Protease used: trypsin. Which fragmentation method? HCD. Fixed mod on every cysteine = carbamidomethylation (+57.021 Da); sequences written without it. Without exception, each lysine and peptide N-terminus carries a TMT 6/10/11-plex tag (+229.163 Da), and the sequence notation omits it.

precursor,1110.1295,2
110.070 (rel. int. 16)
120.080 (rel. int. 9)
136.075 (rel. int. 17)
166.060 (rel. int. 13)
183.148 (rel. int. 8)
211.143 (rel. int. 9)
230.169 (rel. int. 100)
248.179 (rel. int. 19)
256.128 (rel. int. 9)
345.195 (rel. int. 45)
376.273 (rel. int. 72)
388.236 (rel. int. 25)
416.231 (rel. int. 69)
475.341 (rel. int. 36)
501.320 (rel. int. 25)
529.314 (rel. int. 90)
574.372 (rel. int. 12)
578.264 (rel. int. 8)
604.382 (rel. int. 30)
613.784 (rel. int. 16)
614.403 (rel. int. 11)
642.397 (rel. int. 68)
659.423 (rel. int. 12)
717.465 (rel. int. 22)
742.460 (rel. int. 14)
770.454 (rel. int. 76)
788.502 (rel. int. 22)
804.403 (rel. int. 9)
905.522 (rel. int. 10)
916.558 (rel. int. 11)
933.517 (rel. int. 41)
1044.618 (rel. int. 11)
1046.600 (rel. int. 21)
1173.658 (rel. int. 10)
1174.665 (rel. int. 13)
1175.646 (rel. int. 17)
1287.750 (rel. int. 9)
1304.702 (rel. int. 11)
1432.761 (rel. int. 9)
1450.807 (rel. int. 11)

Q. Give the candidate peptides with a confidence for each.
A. DALLQYLEQQALEVK
Estimated probability: 0.99

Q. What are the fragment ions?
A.
136.075 → imm Y
230.169 → whole tag
345.195 → b1+
376.273 → y1+
388.236 → a2+
416.231 → b2+
475.341 → y2+
501.320 → a3+
529.314 → b3+
604.382 → y3+
614.403 → a4+
642.397 → b4+
717.465 → y4+
742.460 → a5+
770.454 → b5+
788.502 → y5+
905.522 → a6+
916.558 → y6+
933.517 → b6+
1044.618 → y7+
1046.600 → b7+
1173.658 → y8+
1174.665 → y8+ isotope
1175.646 → b8+